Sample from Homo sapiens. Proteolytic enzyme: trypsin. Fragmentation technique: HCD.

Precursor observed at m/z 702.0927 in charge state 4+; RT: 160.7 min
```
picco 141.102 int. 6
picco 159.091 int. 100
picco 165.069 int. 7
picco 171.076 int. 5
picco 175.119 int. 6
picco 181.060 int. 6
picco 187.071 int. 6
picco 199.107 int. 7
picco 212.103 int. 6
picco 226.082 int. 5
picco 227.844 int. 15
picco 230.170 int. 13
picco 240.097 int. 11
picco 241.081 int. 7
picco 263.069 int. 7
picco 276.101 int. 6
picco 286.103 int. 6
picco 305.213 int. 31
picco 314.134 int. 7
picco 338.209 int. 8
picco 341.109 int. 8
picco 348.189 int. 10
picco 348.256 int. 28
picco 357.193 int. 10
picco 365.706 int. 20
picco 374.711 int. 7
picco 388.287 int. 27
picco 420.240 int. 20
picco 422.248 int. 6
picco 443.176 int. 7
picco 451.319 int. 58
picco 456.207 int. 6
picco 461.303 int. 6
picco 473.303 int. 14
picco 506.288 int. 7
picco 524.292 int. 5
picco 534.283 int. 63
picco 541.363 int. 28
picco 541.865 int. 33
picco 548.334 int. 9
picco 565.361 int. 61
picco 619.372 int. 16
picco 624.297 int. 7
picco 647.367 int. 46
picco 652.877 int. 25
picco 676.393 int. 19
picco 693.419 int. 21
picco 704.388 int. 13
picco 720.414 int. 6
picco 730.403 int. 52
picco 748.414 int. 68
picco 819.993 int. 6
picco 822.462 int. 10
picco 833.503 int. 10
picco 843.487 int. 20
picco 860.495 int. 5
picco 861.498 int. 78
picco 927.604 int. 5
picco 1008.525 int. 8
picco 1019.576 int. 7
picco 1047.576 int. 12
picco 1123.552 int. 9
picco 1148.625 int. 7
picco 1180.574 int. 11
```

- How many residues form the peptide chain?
  19 residues in total.

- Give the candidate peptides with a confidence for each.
  [TMTpro]-DNLTLWTSDM[Oxidation]QGDGEEQNK[TMTpro]
Estimated probability: 0.99
Not ruled out: none in contention

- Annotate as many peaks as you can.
  imm W = 159.091; b5 = 861.498; b4 = 748.414; b2 = 534.283; y2 = 565.361; y1 = 451.319; b4-H2O = 730.403; b3 = 647.367; tag ion = 305.213; y3 = 693.419; b5-H2O = 843.487; b1 = 420.240; y3-NH3 = 676.393; a3 = 619.372; b6 = 1047.576; y8 = 1180.574; a5 = 833.503; y4 = 822.462; y2-NH3 = 548.334; y7 = 1123.552; y6 = 1008.525; b7 = 1148.625; a2 = 506.288; int(DM[Oxidation]) = 263.069; a6 = 1019.576; int(M[Oxidation]Q) = 276.101; a4 = 720.414; int(GE) = 187.071

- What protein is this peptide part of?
  14-3-3 protein epsilon (YWHAE, P62258), residues 226 to 244.